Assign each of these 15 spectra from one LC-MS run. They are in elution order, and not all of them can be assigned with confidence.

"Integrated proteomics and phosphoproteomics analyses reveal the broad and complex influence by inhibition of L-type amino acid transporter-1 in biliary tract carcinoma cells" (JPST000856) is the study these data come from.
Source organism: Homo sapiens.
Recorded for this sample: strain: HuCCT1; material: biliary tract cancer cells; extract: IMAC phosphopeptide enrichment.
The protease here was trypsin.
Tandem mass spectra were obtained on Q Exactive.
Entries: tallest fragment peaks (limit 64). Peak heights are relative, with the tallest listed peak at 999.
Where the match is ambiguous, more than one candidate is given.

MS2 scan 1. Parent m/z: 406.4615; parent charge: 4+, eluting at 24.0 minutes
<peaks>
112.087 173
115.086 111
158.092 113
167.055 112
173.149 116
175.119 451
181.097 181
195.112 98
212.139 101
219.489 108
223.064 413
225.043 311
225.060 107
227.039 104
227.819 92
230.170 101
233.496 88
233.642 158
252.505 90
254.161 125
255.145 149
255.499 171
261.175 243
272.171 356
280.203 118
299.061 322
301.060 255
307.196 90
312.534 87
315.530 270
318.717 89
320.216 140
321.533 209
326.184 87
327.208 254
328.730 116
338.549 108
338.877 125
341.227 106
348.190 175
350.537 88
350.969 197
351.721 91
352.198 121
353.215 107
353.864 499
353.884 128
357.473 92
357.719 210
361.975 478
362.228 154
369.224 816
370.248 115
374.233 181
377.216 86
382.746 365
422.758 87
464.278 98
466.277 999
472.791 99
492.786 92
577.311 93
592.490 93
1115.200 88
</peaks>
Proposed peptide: no reliable match
Precursor neutral mass: 1621.817 Da

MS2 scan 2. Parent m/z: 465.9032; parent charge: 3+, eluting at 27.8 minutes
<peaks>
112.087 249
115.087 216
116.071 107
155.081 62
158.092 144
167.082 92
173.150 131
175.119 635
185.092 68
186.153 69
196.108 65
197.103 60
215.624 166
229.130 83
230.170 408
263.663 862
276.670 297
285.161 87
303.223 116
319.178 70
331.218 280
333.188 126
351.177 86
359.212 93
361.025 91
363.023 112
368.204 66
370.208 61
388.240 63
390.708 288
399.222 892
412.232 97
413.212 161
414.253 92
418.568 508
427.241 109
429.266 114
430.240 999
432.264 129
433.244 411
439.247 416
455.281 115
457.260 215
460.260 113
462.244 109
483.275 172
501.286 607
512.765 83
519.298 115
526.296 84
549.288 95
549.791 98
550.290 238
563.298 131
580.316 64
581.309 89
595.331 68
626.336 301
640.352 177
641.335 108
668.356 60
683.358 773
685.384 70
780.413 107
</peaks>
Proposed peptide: [TMT6plex]-TTS[Phospho]PGGRPSAR
How sure: near certain
Other contenders: none found
Precursor mass error: +0.5 ppm
Explained intensity: 58%
Cleavages seen: 6 of 10
Protein's organism: Homo sapiens
Precursor neutral mass: 1394.688 Da
Annotation:
175.12: y1+
333.19: y3+
430.24: y4+
215.62: y4++
399.22: y8++
331.22: b1+
432.26: b2+
158.09: y1-NH3+
229.13: y2-NH3+
412.23: y4-H2O+
413.21: y4-NH3+
285.16: y5-NH3++
626.34: y6-NH3+
683.36: y7-NH3+
780.41: y8-NH3+
390.71: y8-NH3++
414.25: b2-H2O+
501.29: b3-H3PO4+
483.28: b8-H3PO4++
303.22: a1+
433.24: precursor-H3PO4+++
155.08: int PG
167.08: int PS-H2O
185.09: int PS
368.20: int PGGR
112.09: R-NH3 immonium
230.17: intact tag

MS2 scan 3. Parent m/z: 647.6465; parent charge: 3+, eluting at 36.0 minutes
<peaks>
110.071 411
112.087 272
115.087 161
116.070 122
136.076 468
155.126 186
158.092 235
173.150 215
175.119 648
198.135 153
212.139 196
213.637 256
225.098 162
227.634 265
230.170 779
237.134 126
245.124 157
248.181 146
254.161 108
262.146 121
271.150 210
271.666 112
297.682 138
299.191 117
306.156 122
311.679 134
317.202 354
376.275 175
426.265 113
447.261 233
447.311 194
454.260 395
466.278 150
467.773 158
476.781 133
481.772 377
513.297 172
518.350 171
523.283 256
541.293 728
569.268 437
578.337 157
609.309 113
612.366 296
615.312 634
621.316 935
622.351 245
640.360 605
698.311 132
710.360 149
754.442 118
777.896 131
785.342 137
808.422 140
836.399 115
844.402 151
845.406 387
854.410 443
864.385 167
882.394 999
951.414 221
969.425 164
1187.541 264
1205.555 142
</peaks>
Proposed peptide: [TMT6plex]-SHSVPRS[Phospho]PSQGSYSR
How sure: very likely
Other contenders: none found
Precursor mass error: +3.7 ppm
Explained intensity: 48%
Cleavages seen: 7 of 14
Protein's organism: Homo sapiens
Precursor neutral mass: 1939.918 Da
Annotation:
175.12: y1+
569.27: y5+
317.20: b1+
454.26: b2+
227.63: b2++
541.29: b3+
271.15: b3++
640.36: b4+
447.26: b6++
158.09: y1-NH3+
245.12: y2-NH3+
864.39: y8-NH3+
523.28: b3-H2O+
262.15: b3-H2O++
622.35: b4-H2O+
311.68: b4-H2O++
481.77: b7-H3PO4++
426.27: a2+
513.30: a3+
612.37: a4+
110.07: H immonium
112.09: R-NH3 immonium
136.08: Y immonium
230.17: intact tag

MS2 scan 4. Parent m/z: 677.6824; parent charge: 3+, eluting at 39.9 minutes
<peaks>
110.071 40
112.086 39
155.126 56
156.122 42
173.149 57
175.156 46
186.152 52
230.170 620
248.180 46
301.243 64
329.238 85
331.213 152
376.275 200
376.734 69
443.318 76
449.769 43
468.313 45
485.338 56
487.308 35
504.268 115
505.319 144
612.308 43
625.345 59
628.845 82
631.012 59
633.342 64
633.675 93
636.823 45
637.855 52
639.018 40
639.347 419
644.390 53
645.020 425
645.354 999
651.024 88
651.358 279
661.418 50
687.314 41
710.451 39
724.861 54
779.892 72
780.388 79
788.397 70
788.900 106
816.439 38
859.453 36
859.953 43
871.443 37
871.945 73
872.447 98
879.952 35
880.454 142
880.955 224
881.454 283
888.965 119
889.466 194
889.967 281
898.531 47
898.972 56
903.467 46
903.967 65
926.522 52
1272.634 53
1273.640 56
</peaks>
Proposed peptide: [TMT6plex]-VRGVS[Phospho]SESSGDREK[TMT6plex]
How sure: very likely
Other contenders: [TMT6plex]-VRGVSS[Phospho]ESSGDREK[TMT6plex] (long shot)
These differ only in where the modification sits.
Precursor mass error: +2.7 ppm
Explained intensity: 34%
Cleavages seen: 7 of 13
Protein's organism: Homo sapiens
Precursor neutral mass: 2030.025 Da
Annotation (top candidate):
376.28: y1+
505.32: y2+
661.42: y3+
331.21: y3++
504.27: y7++
612.31: y9++
329.24: b1+
485.34: b2+
487.31: y2-H2O+
644.39: y3-NH3+
816.44: y5-NH3+
903.47: y6-NH3+
724.86: y12-H3PO4++
468.31: b2-NH3+
710.45: b5-H3PO4+
926.52: b7-H3PO4+
1272.63: b11-H3PO4+
636.82: b11-H3PO4++
301.24: a1+
645.02: precursor-H3PO4+++
112.09: R-NH3 immonium
230.17: intact tag
1273.64: b11-H3PO4+ iso1

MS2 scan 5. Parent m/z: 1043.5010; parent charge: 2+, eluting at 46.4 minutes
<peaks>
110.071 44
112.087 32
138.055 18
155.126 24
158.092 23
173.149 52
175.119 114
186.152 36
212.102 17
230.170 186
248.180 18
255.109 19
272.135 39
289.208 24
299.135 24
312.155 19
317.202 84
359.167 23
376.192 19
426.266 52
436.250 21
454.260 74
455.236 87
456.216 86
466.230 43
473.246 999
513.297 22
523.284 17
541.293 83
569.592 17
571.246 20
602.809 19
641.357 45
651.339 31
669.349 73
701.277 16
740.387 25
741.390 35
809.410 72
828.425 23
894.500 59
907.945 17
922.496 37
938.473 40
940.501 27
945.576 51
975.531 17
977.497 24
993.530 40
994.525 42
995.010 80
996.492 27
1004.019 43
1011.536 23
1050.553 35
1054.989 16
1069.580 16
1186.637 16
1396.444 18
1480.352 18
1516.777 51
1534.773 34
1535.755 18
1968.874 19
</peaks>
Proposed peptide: [TMT6plex]-SHSQAS[Phospho]LAGPGPVDPSNR
How sure: near certain
Other contenders: none found
Precursor mass error: +1.5 ppm
Explained intensity: 77%
Cleavages seen: 9 of 17
Protein's organism: Homo sapiens
Precursor neutral mass: 2084.987 Da
Annotation:
175.12: y1+
376.19: y3+
473.25: y4+
938.47: y9+
317.20: b1+
454.26: b2+
541.29: b3+
669.35: b4+
740.39: b5+
158.09: y1-NH3+
272.14: y2-NH3+
359.17: y3-NH3+
455.24: y4-H2O+
456.22: y4-NH3+
571.25: y5-NH3+
1534.77: y16-H3PO4+
436.25: b2-H2O+
523.28: b3-H2O+
651.34: b4-H2O+
809.41: b6-H3PO4+
922.50: b7-H3PO4+
993.53: b8-H3PO4+
1050.55: b9-H3PO4+
602.81: b11-H3PO4++
289.21: a1+
426.27: a2+
513.30: a3+
641.36: a4+
212.10: int GPG
299.14: int PSN
312.16: int PVD
466.23: int PGPVD
110.07: H immonium
112.09: R-NH3 immonium
230.17: intact tag
994.53: b8-H3PO4+ iso1

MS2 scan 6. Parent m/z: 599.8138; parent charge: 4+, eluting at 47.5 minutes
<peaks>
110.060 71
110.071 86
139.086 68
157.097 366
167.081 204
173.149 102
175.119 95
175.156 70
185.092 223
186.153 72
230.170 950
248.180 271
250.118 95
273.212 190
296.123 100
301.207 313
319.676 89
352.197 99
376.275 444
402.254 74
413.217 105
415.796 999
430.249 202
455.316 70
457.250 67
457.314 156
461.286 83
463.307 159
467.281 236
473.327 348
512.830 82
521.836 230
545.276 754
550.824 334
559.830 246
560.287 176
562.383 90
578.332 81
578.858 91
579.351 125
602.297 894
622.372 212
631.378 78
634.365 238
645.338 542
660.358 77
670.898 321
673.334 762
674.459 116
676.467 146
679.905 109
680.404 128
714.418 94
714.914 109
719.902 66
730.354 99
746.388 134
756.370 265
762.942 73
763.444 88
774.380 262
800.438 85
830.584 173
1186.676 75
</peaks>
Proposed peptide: [TMT6plex]-AEDGATPSPSNET[Phospho]PK[TMT6plex]K[TMT6plex]
How sure: near certain
Other contenders: none found
Precursor mass error: +0.8 ppm
Explained intensity: 67%
Cleavages seen: 8 of 15
Protein's organism: Homo sapiens
Precursor neutral mass: 2395.226 Da
Annotation:
376.28: y1+
830.58: y3+
415.80: y3++
301.21: b1+
430.25: b2+
545.28: b3+
602.30: b4+
673.33: b5+
774.38: b6+
457.31: y4-H3PO4++
521.84: y5-H3PO4++
578.86: y6-H3PO4++
622.37: y7-H3PO4++
670.90: y8-H3PO4++
714.42: y9-H3PO4++
762.94: y10-H3PO4++
756.37: b6-H2O+
273.21: a1+
402.25: a2+
645.34: a5+
746.39: a6+
157.10: int PS-CO
167.08: int PS-H2O
185.09: int PS
455.32: int PK[TMT6plex]
230.17: intact tag
714.91: y9-H3PO4++ iso1
763.44: y10-H3PO4++ iso1

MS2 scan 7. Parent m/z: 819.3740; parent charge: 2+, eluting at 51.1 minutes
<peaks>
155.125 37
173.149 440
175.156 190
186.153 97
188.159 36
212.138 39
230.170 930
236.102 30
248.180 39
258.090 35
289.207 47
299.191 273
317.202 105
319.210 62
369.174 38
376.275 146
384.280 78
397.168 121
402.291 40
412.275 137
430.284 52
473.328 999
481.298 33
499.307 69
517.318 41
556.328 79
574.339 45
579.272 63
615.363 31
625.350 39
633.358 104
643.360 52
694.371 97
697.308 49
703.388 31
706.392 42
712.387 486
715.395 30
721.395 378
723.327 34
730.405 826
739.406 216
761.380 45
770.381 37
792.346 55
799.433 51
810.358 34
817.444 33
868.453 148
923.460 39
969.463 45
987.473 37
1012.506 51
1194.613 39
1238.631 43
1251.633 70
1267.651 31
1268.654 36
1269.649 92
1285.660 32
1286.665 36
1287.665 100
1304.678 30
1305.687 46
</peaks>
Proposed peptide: [TMT6plex]-SLSGS[Phospho]S[Phospho]PC[Carbamidomethyl]PK[TMT6plex]
How sure: likely
Other contenders: [TMT6plex]-S[Phospho]LSGSS[Phospho]PC[Carbamidomethyl]PK[TMT6plex] (long shot)
These differ only in where the modification sits.
Protein's organism: Homo sapiens
Precursor neutral mass: 1636.733 Da
Annotation (top candidate):
376.28: y1+
473.33: y2+
633.36: y3+
730.41: y4+
317.20: b1+
430.28: b2+
517.32: b3+
574.34: b4+
799.43: y5-H3PO4+
412.28: b2-H2O+
499.31: b3-H2O+
556.33: b4-H2O+
643.36: b5-H3PO4+
723.33: b5-H2O+
289.21: a1+
402.29: a2+
770.38: precursor-H3PO4++
230.17: intact tag

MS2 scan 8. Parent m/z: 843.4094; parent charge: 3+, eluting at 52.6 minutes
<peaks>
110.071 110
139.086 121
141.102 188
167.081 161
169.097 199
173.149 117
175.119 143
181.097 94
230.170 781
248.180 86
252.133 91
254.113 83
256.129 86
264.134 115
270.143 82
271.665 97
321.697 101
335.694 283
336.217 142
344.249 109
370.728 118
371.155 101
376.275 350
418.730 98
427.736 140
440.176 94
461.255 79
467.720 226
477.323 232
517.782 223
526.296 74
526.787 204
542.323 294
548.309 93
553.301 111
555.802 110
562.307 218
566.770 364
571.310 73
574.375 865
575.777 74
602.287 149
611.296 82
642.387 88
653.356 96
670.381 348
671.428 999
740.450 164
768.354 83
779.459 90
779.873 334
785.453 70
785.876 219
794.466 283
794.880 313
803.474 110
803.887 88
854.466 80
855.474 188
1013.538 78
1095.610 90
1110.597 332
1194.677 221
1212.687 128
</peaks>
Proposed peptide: [TMT6plex]-RSS[Phospho]QPSPTAVPASDS[Phospho]PPTK[TMT6plex]
How sure: toss-up
Other contenders: [TMT6plex]-RS[Phospho]SQPSPTAVPASDS[Phospho]PPTK[TMT6plex] (toss-up)
These differ only in where the modification sits.
Protein's organism: Homo sapiens
Precursor neutral mass: 2527.206 Da
Annotation (top candidate):
376.28: y1+
477.32: y2+
574.38: y3+
671.43: y4+
336.22: y4++
768.35: b4+
575.78: b8++
611.30: b9++
740.45: y5-H3PO4+
370.73: y5-H3PO4++
855.47: y6-H3PO4+
1013.54: y8-H3PO4+
1110.60: y9-H3PO4+
555.80: y9-H3PO4++
542.32: b3-H3PO4+
271.67: b3-H3PO4++
670.38: b4-H3PO4+
335.69: b4-H3PO4++
854.47: b6-H3PO4+
427.74: b6-H3PO4++
467.72: b6-H2O++
526.79: b8-H3PO4++
566.77: b8-H2O++
562.31: b9-H3PO4++
602.29: b9-H2O++
779.87: b13-NH3++
141.10: int PA-CO
169.10: int PA
252.13: int PTA-H2O
256.13: int PAS
270.14: int PTA
371.16: int PASD
553.30: int PSPTAV
230.17: intact tag

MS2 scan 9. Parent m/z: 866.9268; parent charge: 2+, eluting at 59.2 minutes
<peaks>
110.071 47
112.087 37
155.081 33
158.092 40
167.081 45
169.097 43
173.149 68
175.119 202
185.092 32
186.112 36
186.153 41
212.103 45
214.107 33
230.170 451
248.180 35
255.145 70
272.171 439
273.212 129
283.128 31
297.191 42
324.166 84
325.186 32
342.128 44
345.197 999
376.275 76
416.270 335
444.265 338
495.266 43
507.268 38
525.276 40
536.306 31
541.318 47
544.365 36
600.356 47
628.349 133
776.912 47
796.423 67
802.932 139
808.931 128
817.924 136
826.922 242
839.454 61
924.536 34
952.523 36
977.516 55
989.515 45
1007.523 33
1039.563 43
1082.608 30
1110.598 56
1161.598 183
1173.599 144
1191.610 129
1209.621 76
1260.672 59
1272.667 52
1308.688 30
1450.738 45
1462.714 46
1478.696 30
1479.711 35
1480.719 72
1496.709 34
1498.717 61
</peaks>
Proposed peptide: [TMT6plex]-DVPSPGGLSAPSS[Phospho]PR
How sure: very likely
Other contenders: none found
Precursor mass error: -0.3 ppm
Explained intensity: 60%
Cleavages seen: 9 of 14
Protein's organism: Homo sapiens
Precursor neutral mass: 1731.839 Da
Annotation:
175.12: y1+
272.17: y2+
345.20: b1+
444.27: b2+
541.32: b3+
628.35: b4+
952.52: b8+
1039.56: b9+
1110.60: b10+
158.09: y1-NH3+
255.15: y2-NH3+
525.28: y5-H3PO4+
796.42: y8-H3PO4+
1007.52: y11-H3PO4+
1191.61: y13-H3PO4+
416.27: a2+
600.36: a4+
924.54: a8+
1082.61: a10+
155.08: int PG
167.08: int PS-H2O
169.10: int AP
185.09: int PS
212.10: int PGG
325.19: int PGGL
112.09: R-NH3 immonium
230.17: intact tag

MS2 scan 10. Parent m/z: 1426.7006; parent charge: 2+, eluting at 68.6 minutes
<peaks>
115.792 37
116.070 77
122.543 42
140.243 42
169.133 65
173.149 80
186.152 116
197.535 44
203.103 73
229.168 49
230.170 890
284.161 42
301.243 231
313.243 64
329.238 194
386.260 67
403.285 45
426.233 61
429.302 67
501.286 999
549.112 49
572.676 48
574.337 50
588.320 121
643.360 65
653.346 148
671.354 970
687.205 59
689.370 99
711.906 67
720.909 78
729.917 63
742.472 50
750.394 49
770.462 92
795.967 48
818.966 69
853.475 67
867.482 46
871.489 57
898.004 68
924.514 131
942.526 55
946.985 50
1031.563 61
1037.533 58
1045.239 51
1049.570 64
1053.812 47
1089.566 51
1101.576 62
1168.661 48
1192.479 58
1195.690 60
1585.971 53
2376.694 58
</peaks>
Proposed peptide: [TMT6plex]-VGDSTPVSEK[TMT6plex]PVSAAVDANAS[Phospho]ESP
How sure: long shot
Other contenders: [TMT6plex]-VGDST[Phospho]PVSEK[TMT6plex]PVSAAVDANASESP (long shot); [TMT6plex]-VGDSTPVS[Phospho]EK[TMT6plex]PVSAAVDANASESP (long shot); [TMT6plex]-VGDSTPVSEK[TMT6plex]PVS[Phospho]AAVDANASESP (long shot)
These differ only in where the modification sits.
Protein's organism: Homo sapiens
Precursor neutral mass: 2851.387 Da
Annotation (top candidate):
116.07: y1+
203.10: y2+
329.24: b1+
386.26: b2+
501.29: b3+
588.32: b4+
689.37: b5+
871.49: b13++
942.53: b15++
1049.57: b17++
671.35: b5-H2O+
867.48: b7-H2O+
818.97: b12-H2O++
898.00: b14-H2O++
301.24: a1+
284.16: int PVS
426.23: int PVSAA
574.34: int SEK[TMT6plex]
770.46: int PVSEK[TMT6plex]
230.17: intact tag

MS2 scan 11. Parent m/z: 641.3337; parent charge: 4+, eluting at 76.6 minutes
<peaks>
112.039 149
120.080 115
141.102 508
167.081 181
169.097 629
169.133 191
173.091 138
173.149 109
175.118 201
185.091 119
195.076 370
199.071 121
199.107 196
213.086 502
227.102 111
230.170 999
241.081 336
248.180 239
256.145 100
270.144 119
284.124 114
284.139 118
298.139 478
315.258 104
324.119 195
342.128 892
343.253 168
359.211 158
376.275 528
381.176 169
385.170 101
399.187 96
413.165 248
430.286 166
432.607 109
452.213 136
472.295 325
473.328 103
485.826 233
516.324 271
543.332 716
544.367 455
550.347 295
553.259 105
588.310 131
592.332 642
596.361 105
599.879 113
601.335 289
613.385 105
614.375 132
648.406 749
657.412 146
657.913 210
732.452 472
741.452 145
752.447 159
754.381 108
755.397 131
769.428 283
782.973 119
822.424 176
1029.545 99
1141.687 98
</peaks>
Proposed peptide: [Acetyl]-SETAPAETATPAPVEK[TMT6plex]S[Phospho]PAK[TMT6plex]
How sure: very likely
Other contenders: none found
Precursor mass error: +1.0 ppm
Explained intensity: 40%
Cleavages seen: 2 of 19
Protein's organism: Homo sapiens
Precursor neutral mass: 2561.306 Da
Annotation:
376.28: y1+
544.37: y3+
430.29: y2-NH3+
613.39: y4-H3PO4+
485.83: y5-H3PO4++
550.35: y6-H3PO4++
599.88: y7-H3PO4++
648.41: y8-H3PO4++
732.45: y10-H3PO4++
782.97: y11-H3PO4++
241.08: b2-H2O+
342.13: b3-H2O+
413.17: b4-H2O+
270.14: int TAP
298.14: int PAE
399.19: int ETAP
230.17: intact tag

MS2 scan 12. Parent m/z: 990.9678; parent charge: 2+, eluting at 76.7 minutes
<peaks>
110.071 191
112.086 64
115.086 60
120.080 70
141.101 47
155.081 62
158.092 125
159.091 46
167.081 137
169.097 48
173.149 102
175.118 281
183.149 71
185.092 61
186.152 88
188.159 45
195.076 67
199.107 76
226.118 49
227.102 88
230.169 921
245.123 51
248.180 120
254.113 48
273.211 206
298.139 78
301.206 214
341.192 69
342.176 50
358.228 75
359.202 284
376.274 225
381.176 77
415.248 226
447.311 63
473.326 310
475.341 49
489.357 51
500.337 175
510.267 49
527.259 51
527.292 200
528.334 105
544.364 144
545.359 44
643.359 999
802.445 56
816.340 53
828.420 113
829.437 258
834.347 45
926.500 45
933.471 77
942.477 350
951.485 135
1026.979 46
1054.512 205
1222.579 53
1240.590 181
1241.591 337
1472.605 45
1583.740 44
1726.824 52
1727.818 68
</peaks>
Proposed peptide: [TMT6plex]-AGGLDWPEATEVS[Phospho]PSR
How sure: near certain
Other contenders: none found
Precursor mass error: +0.9 ppm
Explained intensity: 60%
Cleavages seen: 8 of 15
Protein's organism: Homo sapiens
Precursor neutral mass: 1979.921 Da
Annotation:
175.12: y1+
359.20: y3+
301.21: b1+
358.23: b2+
415.25: b3+
528.33: b4+
643.36: b5+
829.44: b6+
158.09: y1-NH3+
245.12: y2-NH3+
341.19: y3-H2O+
342.18: y3-NH3+
527.29: y5-H3PO4+
828.42: y8-H3PO4+
1054.51: y10-H3PO4+
1240.59: y11-H3PO4+
273.21: a1+
500.34: a4+
167.08: int PS-H2O
185.09: int PS
199.11: int PE-CO
227.10: int PE
298.14: int PEA
112.09: R-NH3 immonium
159.09: W immonium
230.17: intact tag

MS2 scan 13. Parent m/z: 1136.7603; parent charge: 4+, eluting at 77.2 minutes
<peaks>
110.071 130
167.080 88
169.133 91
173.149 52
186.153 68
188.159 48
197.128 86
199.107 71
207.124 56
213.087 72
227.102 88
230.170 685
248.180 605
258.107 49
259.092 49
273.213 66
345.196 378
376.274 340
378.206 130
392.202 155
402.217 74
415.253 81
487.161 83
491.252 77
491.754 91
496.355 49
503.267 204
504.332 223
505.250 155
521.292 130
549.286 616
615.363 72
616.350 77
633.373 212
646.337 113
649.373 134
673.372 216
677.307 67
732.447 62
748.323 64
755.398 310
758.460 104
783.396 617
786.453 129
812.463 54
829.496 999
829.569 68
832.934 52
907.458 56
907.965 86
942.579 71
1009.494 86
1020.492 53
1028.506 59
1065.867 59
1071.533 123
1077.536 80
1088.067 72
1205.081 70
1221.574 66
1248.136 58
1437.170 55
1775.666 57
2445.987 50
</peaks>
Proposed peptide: unknown
Precursor neutral mass: 4543.012 Da

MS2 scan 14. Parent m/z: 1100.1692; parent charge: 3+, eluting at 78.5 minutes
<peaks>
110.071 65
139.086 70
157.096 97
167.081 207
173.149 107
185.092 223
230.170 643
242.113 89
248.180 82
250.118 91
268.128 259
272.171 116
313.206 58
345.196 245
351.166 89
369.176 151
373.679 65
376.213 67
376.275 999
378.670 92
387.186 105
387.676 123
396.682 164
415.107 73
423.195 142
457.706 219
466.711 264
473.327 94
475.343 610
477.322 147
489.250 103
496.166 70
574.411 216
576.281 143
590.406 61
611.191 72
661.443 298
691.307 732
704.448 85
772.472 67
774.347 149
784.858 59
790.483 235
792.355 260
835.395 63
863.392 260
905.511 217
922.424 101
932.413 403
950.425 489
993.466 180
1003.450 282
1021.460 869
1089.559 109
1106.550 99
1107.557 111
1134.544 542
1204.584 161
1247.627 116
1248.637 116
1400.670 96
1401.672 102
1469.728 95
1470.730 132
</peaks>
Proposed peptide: [TMT6plex]-DSGSDTASAIIPSTT[Phospho]PSVDS[Phospho]DDESVVK[TMT6plex]
How sure: long shot
Other contenders: [TMT6plex]-DSGSDTASAIIPS[Phospho]TTPSVDS[Phospho]DDESVVK[TMT6plex] (long shot); [TMT6plex]-DSGSDTASAIIPSTTPS[Phospho]VDS[Phospho]DDESVVK[TMT6plex] (long shot); [TMT6plex]-DSGSDTASAIIPS[Phospho]TT[Phospho]PSVDSDDESVVK[TMT6plex] (long shot)
These differ only in where the modification sits.
Precursor neutral mass: 3297.486 Da
Annotation (top candidate):
376.28: y1+
475.34: y2+
574.41: y3+
661.44: y4+
790.48: y5+
905.51: y6+
345.20: b1+
489.25: b3+
576.28: b4+
691.31: b5+
792.36: b6+
863.39: b7+
950.43: b8+
1021.46: b9+
1134.54: b10+
1247.63: b11+
772.47: y5-H2O+
1089.56: y8-H3PO4+
1204.58: y9-H3PO4+
774.35: b6-H2O+
932.41: b8-H2O+
1003.45: b9-H2O+
835.40: a7+
922.42: a8+
993.47: a9+
1106.55: a10+
157.10: int PS-CO
167.08: int PS-H2O
185.09: int PS
230.17: intact tag
1107.56: a10+ iso1
1248.64: b11+ iso1

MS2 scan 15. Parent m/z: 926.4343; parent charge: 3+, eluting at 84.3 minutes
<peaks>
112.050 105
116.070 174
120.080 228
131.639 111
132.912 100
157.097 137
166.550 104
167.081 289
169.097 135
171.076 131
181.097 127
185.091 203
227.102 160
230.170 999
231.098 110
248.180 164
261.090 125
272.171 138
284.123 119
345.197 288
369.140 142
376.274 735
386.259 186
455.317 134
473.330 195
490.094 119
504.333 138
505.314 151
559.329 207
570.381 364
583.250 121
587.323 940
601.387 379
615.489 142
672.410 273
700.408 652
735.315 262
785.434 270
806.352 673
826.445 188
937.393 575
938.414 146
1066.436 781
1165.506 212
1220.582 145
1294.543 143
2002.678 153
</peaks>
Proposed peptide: [TMT6plex]-EC[Carbamidomethyl]SEAMEVETSVISIDS[Phospho]PQK[TMT6plex]
How sure: very likely
Other contenders: none found
Precursor mass error: -5.1 ppm
Explained intensity: 42%
Cleavages seen: 9 of 19
Protein's organism: Homo sapiens
Precursor neutral mass: 2776.281 Da
Annotation:
376.27: y1+
504.33: y2+
601.39: y3+
735.32: b4+
806.35: b5+
937.39: b6+
1066.44: b7+
1165.51: b8+
1294.54: b9+
785.43: y5-H3PO4+
230.17: intact tag